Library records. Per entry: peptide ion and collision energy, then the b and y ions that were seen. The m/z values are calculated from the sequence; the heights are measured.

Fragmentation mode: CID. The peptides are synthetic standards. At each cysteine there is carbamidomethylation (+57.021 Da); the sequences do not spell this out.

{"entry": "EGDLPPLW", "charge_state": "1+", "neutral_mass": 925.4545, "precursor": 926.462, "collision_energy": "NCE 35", "mass": [415.234,512.287,609.288,625.371,722.372], "abundance": [3,100,2,4,24], "label": ["y3+","y4+","b6+","y5+","b7+"]}

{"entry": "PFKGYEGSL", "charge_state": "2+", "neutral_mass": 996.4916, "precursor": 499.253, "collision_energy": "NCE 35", "mass": [215.626,219.134,245.128,276.155,297.158,361.679,373.223,377.193,390.190,405.198,430.245,433.706,450.727,568.261,593.308,625.283,722.351,753.378,779.372,866.404,900.446], "abundance": [4,23,25,11,4,7,18,4,5,18,7,100,4,5,18,14,54,82,30,46,41], "label": ["b4++","y2+","b2+","y3+","b5++","b6++","b3+","y7++","b7++","y4+","b4+","b8++","y8++","y5+","b5+","y6+","b6+","y7+","b7+","b8+","y8+"]}

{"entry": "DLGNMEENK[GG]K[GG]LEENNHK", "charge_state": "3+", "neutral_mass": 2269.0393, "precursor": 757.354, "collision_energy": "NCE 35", "mass": [229.118,256.632,284.172,286.140,385.675,398.215,400.183,442.217,512.258,531.223,563.286,573.248,641.300,660.266,684.355,694.317,741.376,770.343,789.308,805.898,815.380,870.419,879.902,883.427,903.351,935.939,936.923,992.961,993.945,1021.471,1062.474,1078.013,1125.565,1145.489,1367.703], "abundance": [7,4,13,11,4,13,18,11,20,27,16,13,42,31,67,31,62,42,13,47,18,93,13,51,9,98,100,60,42,87,16,4,7,11,9], "label": ["b2+","y4++","y2+","b3+","y6++","y3+","b4+","y7++","y4+","b5+","y8++","b9++","y5+","b6+","y9++","b10++","y10++","y6+","b7+","y11++","b12++","y12++","b13++","y7+","b8+","y13++","b14++","y14++","b15++","y15++","b16++","y16++","y8+","b9+","y9+"]}

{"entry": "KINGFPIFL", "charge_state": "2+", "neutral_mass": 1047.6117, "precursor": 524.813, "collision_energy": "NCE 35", "mass": [242.186,279.170,280.663,329.190,356.229,385.732,392.254,413.251,459.266,489.307,560.319,636.376,657.372,693.397,770.456,807.440,917.524,920.524], "abundance": [2,60,7,1,3,2,2,3,75,56,61,2,2,4,100,3,66,1], "label": ["b2+","y2+","b5++","b6++","b3+","b7++","y3+","b4+","b8++","y4+","b5+","y5+","b6+","y6+","b7+","y7+","b8+","y8+"]}

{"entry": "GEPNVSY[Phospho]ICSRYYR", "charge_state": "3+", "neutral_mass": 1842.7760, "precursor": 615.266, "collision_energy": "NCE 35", "mass": [497.235,630.765,674.281,723.815,780.837,829.363], "abundance": [10,5,40,10,5,100], "label": ["b5+","y8++","y9++","y10++","y11++","y12++"]}

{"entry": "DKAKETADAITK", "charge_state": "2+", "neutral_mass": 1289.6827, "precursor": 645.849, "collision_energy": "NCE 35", "mass": [315.166,360.200,424.722,430.211,443.261,488.769,524.288,572.304,572.796,588.335,618.346,673.352,719.393,744.389,848.436,976.531,1144.584], "abundance": [5,2,7,2,21,5,1,9,3,5,40,7,26,2,100,87,10], "label": ["b3+","y7++","y8++","b8++","b4+","y9++","y10++","b5+","b11++","y11++","y6+","b6+","y7+","b7+","y8+","y9+","b11+"]}

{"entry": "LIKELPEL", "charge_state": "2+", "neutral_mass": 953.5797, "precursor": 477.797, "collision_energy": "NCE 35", "mass": [227.175,242.660,261.145,347.729,355.270,358.197,412.250,421.255,471.281,484.313,597.397,600.324,694.450,728.419,823.492,841.503], "abundance": [34,2,2,4,3,100,52,2,3,3,91,4,7,93,48,5], "label": ["b2+","b4++","y2+","b6++","b3+","y3+","b7++","y7++","y4+","b4+","b5+","y5+","b6+","y6+","b7+","y7+"]}

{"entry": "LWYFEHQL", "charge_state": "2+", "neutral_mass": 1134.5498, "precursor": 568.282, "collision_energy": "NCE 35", "mass": [300.171,397.219,418.701,438.706,463.234,502.735,511.740,526.262,610.302,673.330,739.345,836.394,876.404,1004.462,1022.473], "abundance": [48,5,2,1,11,21,8,7,2,23,2,100,4,2,3], "label": ["b2+","y3+","y6++","b6++","b3+","b7++","y7++","y4+","b4+","y5+","b5+","y6+","b6+","b7+","y7+"]}

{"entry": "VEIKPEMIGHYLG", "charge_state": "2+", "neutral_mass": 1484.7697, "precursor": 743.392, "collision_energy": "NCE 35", "mass": [229.118,342.202,348.700,352.187,395.699,414.220,460.221,470.297,470.762,489.246,499.273,508.747,546.267,567.802,572.795,629.337,649.334,659.351,693.858,696.393,705.876,790.392,827.433,919.434,940.517,997.539,1016.487,1134.598,1144.582,1257.666,1297.661], "abundance": [8,7,1,3,3,2,1,4,5,4,1,5,13,57,7,25,100,8,6,9,67,4,6,2,15,9,67,13,9,4,2], "label": ["b2+","b3+","b6++","y3+","y7++","b7++","y8++","b4+","b8++","y4+","b9++","y9++","y5+","b10++","y10++","y11++","b11++","y6+","y12++","b6+","b12++","y7+","b7+","y8+","b8+","b9+","y9+","b10+","y10+","y11+","b11+"]}

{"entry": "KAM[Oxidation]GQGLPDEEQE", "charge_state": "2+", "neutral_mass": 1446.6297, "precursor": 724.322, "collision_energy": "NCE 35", "mass": [276.119,347.175,405.162,532.255,534.204,586.766,589.276,650.796,702.360,746.284,799.413,859.368,914.440,916.389,1043.483,1044.448,1101.469,1172.525,1248.505], "abundance": [3,2,2,6,1,4,3,22,100,86,2,2,4,8,10,5,3,14,1], "label": ["y2+","b3+","y3+","b5+","y4+","b11++","b6+","b12++","b7+","y6+","b8+","y7+","b9+","y8+","b10+","y9+","y10+","b11+","y11+"]}

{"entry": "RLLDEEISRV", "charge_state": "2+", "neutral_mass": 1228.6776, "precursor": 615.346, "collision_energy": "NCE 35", "mass": [383.277,474.303,498.303,556.807,603.346,627.346,732.389,756.389,847.416,869.473,956.505,960.500,1073.584], "abundance": [5,22,100,44,12,7,80,24,5,12,5,5,7], "label": ["b3+","y4+","b4+","b9++","y5+","b5+","y6+","b6+","y7+","b7+","b8+","y8+","y9+"]}